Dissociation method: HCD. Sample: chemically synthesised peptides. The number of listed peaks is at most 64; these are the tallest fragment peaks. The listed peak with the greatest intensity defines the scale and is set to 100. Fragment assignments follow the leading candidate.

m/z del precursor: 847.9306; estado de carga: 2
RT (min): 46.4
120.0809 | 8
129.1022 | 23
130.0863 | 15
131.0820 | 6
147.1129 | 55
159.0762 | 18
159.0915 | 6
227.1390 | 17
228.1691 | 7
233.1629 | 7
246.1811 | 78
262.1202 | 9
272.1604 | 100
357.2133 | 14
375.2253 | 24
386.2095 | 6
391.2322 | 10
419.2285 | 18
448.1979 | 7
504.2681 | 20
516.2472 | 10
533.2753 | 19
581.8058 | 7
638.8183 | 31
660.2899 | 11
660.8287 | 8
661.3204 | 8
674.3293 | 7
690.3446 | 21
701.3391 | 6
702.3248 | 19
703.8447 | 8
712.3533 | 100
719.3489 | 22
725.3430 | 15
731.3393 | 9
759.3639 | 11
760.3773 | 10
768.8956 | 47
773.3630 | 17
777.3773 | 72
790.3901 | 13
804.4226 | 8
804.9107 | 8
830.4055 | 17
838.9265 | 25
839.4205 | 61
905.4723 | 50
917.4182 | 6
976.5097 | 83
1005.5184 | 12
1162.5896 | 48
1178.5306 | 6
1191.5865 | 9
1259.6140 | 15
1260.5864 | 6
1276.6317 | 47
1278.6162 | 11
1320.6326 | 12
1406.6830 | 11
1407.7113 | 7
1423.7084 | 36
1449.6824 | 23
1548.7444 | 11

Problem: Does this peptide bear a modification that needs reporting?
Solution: No, none to report.

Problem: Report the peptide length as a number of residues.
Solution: 14 residues long.

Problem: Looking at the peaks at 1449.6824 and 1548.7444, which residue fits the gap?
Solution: Taking the difference yields 99.0620, in agreement with valine (V), residue mass 99.0684.

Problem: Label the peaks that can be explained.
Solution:
120.0809  immonium F
129.1022  y1-H2O+
130.0863  y1-NH3+
131.0820  a2+
147.1129  y1+
159.0762  b2+
159.0915  immonium W
228.1691  y2-H2O+
246.1811  y2+
262.1202  internal-FN
272.1604  b3+
357.2133  y3-H2O+
375.2253  y3+
391.2322  a4+
419.2285  b4+
448.1979  internal-FNW
504.2681  y4+
516.2472  b5-NH3+
533.2753  b5+
581.8058  y9++
638.8183  y10++
660.8287  b11++
690.3446  y5+
701.3391  b6-H2O+
702.3248  b6-NH3+
703.8447  y11-NH3++
712.3533  y11++
719.3489  b6+
725.3430  b12++
759.3639  y6-H2O+
760.3773  y12-NH3++
768.8956  y12++
773.3630  b7-NH3+
777.3773  y6+
790.3901  b7+
804.4226  y13++
838.9265  prec-H2O++
839.4205  prec-NH3++
905.4723  y7+
976.5097  y8+
1005.5184  b9+
1162.5896  y9+
1191.5865  b10+
1259.6140  y10-NH3+
1276.6317  y10+
1320.6326  b11+
1406.6830  y11-NH3+
1423.7084  y11+
1449.6824  b12+
1548.7444  b13+

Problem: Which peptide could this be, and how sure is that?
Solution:
#1 SAIFNWAKSWEEVK, 99%